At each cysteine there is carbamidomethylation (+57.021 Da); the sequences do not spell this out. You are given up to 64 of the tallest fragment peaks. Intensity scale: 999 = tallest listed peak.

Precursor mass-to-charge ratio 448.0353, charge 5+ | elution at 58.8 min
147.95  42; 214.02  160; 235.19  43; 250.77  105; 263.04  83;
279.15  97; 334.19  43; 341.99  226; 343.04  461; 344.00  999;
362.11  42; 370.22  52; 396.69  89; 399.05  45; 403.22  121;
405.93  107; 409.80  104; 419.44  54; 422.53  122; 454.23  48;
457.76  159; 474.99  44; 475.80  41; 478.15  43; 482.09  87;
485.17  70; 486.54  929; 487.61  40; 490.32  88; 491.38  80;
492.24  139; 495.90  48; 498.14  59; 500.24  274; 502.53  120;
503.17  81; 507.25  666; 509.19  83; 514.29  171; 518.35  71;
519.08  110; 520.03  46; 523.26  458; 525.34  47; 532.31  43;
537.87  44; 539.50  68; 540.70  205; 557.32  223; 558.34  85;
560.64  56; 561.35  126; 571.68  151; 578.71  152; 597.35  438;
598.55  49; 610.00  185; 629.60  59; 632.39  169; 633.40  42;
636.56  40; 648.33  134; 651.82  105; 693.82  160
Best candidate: FM[Oxidation]DDTSRSIIRNVKGPVRE - 98%
Modifications: oxidation on M2; Chemical formula: C94H158N30O31S; Matched intensity: 20%; From protein: Small ribosomal subunit protein eS28A (rps2801, P0CT79); Residues: 33-51; Taxon: Schizosaccharomyces pombe; Observed mass: 2235.140 Da; Residues whose order the peaks leave open: F1-M2, T5-K14, V17-E19
Peak annotations:
- b4-H2O, 507.25
- y4, 500.24
- y5, 557.32
- y16(3+), 610.00
- y17(3+), 648.33
- y3, 403.22
- y4(2+), 250.77
- y5(2+), 279.15
- y5 M+1, 558.34
- b4, 525.34

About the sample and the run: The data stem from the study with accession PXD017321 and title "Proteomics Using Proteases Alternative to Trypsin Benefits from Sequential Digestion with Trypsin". Sampled organism(s): Schizosaccharomyces pombe OY26. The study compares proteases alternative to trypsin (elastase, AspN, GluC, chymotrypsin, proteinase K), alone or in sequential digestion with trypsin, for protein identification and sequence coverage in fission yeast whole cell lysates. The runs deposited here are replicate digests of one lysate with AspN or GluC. Recorded for this sample: strain: oy26; material: whole cell lysate; extract: in-gel digest with GluC. Peptides were produced with Glu-C as the protease. Data were collected with CID fragmentation on LTQ Orbitrap Elite. MS2 resolution: low (0.5 m/z tolerance).